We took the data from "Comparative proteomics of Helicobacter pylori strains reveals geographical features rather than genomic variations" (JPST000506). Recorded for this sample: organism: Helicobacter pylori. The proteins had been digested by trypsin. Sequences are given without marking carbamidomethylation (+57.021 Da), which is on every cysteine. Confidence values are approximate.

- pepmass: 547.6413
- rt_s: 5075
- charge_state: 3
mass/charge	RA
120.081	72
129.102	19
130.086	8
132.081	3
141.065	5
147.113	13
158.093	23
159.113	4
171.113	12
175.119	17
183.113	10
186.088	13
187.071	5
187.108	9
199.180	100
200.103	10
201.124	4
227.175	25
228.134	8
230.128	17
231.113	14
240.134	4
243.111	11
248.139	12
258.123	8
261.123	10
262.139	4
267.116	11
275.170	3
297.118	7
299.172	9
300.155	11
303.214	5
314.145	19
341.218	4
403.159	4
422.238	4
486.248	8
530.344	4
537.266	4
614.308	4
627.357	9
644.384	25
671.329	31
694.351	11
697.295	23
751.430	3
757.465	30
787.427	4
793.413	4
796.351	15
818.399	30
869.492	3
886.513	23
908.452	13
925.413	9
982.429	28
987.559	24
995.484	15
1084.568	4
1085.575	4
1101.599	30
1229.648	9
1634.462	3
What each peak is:
- y1, 147.113
- y2, 303.214
- y4, 530.344
- y5, 644.384
- y6, 757.465
- y7, 886.513
- y8, 987.559
- y9, 1101.599
- y10, 1229.648
- b2, 227.175
- b3, 341.218
- y1-H2O, 129.102
- y1-NH3, 130.086
- y5-NH3, 627.357
- y7-NH3, 869.492
- y9-NH3, 1084.568
- a2, 199.180
- internal INA, 299.172
- internal NAQ, 314.145
- y9-NH3 iso1, 1085.575
ID: IINAQNTEINNLRK (prob. 99%)
Mods: none | Formula: C69H121N23O23 | Theoretical neutral mass: 1639.9006 Da | Intensity explained: 42% | Bond coverage: 11 of 13 | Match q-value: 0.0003 | Protein's organism: Helicobacter pylori
Another precursor seems to contribute: LGEVCDFQK, 2+, precursor 548.26. Ions: b2 171.113, y2 275.170, b3 300.155, y3 422.238, y4 537.266, y5 697.295, y7 925.413, y8 982.429